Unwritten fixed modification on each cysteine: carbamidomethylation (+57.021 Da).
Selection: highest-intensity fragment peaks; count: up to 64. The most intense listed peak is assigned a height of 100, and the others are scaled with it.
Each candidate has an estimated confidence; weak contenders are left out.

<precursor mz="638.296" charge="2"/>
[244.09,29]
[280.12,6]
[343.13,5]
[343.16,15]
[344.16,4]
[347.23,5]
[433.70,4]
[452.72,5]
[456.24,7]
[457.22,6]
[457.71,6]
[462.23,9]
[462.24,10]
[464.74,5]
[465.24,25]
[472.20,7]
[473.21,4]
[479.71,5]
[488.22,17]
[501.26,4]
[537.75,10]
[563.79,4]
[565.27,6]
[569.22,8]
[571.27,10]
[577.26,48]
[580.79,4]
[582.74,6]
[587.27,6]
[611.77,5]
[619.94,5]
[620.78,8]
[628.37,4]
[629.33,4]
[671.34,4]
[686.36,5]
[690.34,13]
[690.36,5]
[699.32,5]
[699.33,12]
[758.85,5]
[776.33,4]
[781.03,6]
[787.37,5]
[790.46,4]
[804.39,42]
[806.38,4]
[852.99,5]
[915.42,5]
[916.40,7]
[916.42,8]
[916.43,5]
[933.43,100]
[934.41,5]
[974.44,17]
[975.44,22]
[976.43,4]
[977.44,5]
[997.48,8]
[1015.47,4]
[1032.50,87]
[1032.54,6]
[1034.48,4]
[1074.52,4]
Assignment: DQVENLDWEK
Assignment confidence: high, 99%
Modified residues: none
Share of listed intensity explained: 56%
Bond coverage: 7 of 9
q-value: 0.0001
Neutral mass: 1274.577 Da
Order not shown by the fragments: W8-K10
Ion assignments:
| m/z | ion |
|---|---|
| 244.09 | b(2) |
| 343.16 | b(3) |
| 462.24 | y(3) |
| 472.20 | b(4) |
| 569.22 | b(5)-NH3 |
| 577.26 | y(4) |
| 580.79 | y(9)++ |
| 671.34 | a(6) |
| 690.34 | y(5) |
| 699.33 | b(6) |
| 787.37 | y(6)-NH3 |
| 804.39 | y(6) |
| 915.42 | y(7)-H2O |
| 916.40 | y(7)-NH3 |
| 916.43 | y(7)-H2O M+1 |
| 933.43 | y(7) |
| 1015.47 | y(8)-NH3 |
| 1032.50 | y(8) |

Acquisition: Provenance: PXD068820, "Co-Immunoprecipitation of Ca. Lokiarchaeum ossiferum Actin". The sample under study is from Candidatus Lokiarchaeum ossiferum. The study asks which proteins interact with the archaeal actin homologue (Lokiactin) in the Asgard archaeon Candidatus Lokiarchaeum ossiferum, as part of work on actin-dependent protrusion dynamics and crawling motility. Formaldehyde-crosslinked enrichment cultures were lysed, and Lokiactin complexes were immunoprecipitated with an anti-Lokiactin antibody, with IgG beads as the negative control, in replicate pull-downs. Experimental condition: material: formaldehyde-crosslinked cell lysate; treatment: anti-Lokiactin antibody pull-down; extract: immunoprecipitation, on-bead digest. The proteins underwent trypsin digestion. Instrument used: timsTOF HT.